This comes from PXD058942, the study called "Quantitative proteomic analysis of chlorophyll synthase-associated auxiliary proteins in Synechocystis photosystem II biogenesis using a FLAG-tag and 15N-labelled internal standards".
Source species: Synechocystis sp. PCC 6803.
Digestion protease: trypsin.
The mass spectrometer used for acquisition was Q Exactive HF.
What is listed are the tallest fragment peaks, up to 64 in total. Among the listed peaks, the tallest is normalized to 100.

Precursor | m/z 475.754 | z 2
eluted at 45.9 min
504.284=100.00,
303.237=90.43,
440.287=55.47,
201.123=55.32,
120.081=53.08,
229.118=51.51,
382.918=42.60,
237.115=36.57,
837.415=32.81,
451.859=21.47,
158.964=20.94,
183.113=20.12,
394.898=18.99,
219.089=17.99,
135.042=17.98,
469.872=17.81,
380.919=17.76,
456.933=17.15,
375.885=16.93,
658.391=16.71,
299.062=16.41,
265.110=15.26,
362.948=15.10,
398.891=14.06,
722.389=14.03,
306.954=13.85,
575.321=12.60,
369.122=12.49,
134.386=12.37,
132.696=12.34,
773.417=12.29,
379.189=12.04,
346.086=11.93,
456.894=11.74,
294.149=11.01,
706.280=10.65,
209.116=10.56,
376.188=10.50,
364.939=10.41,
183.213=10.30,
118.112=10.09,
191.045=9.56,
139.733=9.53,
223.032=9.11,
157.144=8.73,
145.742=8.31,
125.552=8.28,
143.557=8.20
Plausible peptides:
1. IDFAPLM(+15.99)K | confident, 99%
PTMs: oxidation on M7; Molecular formula: C44H71N9O12S; Theoretical neutral mass: 949.4943 Da; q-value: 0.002; Observed mass: 949.493 Da; Residues whose order the peaks leave open: P5-L6, M7-K8
Annotated peaks:
y2	294.15
y4	504.28
y5	575.32
y6	722.39
y7	837.42
b2	229.12
b3	376.19
y4-CH4SO	440.29
y6-CH4SO	658.39
y7-CH4SO	773.42
a2	201.12
immonium F	120.08